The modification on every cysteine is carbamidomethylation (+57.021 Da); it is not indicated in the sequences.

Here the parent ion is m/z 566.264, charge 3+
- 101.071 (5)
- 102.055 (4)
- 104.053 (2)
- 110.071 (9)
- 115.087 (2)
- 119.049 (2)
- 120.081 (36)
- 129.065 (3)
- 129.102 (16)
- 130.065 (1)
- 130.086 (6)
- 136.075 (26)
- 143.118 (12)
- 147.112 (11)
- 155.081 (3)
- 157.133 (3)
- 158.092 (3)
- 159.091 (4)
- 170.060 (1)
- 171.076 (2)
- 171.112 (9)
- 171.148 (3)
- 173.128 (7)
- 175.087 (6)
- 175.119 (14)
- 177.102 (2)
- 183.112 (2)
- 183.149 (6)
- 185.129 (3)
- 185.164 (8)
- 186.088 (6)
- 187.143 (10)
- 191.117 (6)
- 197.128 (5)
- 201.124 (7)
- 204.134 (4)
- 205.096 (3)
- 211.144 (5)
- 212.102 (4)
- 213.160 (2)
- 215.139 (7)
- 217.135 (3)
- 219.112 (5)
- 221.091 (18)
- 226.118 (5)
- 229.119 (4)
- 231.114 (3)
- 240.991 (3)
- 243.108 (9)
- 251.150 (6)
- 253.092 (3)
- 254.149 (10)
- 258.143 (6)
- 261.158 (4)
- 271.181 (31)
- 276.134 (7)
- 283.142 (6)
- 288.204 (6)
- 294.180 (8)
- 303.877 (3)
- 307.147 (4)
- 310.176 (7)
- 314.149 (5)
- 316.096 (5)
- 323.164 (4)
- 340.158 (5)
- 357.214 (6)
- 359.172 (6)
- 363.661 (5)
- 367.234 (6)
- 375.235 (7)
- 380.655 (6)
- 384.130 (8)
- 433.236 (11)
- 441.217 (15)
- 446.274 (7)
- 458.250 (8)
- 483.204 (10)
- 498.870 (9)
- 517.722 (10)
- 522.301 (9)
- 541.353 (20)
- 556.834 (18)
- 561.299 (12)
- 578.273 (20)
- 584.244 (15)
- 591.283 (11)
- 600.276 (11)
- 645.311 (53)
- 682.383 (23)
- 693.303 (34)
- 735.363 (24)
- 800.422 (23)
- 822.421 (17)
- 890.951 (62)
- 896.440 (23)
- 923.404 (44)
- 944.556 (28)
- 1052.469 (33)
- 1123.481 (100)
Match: LGQGAFAEMVDHMYK
Est. probability: 99%
PTMs: none | Molecular formula: C75H113N19O22S2 | Explained intensity: 41% | Bonds covered: 9 of 14 | Protein match: Uncharacterized protein (PPAR00522_LOCUS16903, A0A7S0VDH0) | Position in protein: 300-314 | Residues the ladder does not order: L1-G2, Q3-F6, M9-V10
Annotation: immonium Q 101.071, immonium E 102.055, immonium M 104.053, immonium H 110.071, immonium F 120.081, y1-H2O 129.102, y1-NH3 130.086, immonium Y 136.075, a2 143.118, y1 147.112, b2 171.112, internal-GQG 243.108, a3 271.181, internal-GAF 276.134, y2 310.176, internal-DHM 384.130, y3 441.217, internal-MVDH 483.204, y8-H2O++ 517.722, y4 578.273, y5 693.303, y7 923.404, y8 1052.469, y9 1123.481

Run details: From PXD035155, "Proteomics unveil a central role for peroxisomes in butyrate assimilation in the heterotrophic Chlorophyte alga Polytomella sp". Organism of origin: Polytomella sp. SAG 198.80. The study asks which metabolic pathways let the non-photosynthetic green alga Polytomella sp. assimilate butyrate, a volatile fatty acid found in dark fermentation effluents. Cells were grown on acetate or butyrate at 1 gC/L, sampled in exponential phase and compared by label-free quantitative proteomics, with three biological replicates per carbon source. Sample conditions: strain: SAG 198.80; material: cells; medium: HBP medium with butyrate (1 gC/L); time: exponential growth phase. Protein digestion was performed with trypsin. Instrument: Q Exactive HF.